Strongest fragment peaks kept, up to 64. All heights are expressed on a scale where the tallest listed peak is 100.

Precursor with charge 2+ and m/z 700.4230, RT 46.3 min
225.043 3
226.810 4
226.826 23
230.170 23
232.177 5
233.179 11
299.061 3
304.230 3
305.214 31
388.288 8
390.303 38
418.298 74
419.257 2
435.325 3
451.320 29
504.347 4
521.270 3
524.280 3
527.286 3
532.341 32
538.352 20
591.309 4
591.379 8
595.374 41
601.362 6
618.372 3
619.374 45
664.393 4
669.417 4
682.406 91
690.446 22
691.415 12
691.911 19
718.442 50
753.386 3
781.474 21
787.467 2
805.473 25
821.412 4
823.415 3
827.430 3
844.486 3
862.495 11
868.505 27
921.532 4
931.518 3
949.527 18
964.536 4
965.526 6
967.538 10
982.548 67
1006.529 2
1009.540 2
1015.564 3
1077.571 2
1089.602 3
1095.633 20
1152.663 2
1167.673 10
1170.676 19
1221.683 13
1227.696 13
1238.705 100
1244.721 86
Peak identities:
* 451.320 = y_1
* 538.352 = y_2
* 595.374 = y_3
* 682.406 = y_4
* 781.474 = y_5
* 868.505 = y_6
* 982.548 = y_7
* 418.298 = b_1
* 532.341 = b_2
* 619.374 = b_3
* 718.442 = b_4
* 805.473 = b_5
* 862.495 = b_6
* 949.527 = b_7
* 664.393 = y_4-H2O
* 964.536 = y_7-H2O
* 965.526 = y_7-NH3
* 601.362 = b_3-H2O
* 787.467 = b_5-H2O
* 844.486 = b_6-H2O
* 931.518 = b_7-H2O
* 390.303 = a_1
* 504.347 = a_2
* 591.379 = a_3
* 690.446 = a_4
* 921.532 = a_7
* 691.415 = precursor-H2O^2
* 691.911 = precursor-NH3^2
* 305.214 = intact tag
Candidate sequences:
1. (+304.21)-INSVSGSK(+304.21) [0.99]
Modifications: a TMTpro tag on the N-terminus and a TMTpro tag on K8
Error: -0.9 ppm
Explained intensity: 64%
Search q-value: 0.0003
Protein: Cell wall surface anchor family protein (Bd2872, Q6MJA9)
Species: Bdellovibrio bacteriovorus
Precursor neutral mass: 1398.831 Da
Residues whose order the peaks leave open: none

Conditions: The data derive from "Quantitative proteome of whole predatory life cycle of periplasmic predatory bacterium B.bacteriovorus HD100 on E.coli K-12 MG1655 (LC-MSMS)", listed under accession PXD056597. The sample under study is from Bdellovibrio bacteriovorus HD100. Proteolytic enzyme: trypsin. MS/MS acquired on Orbitrap Fusion Lumos.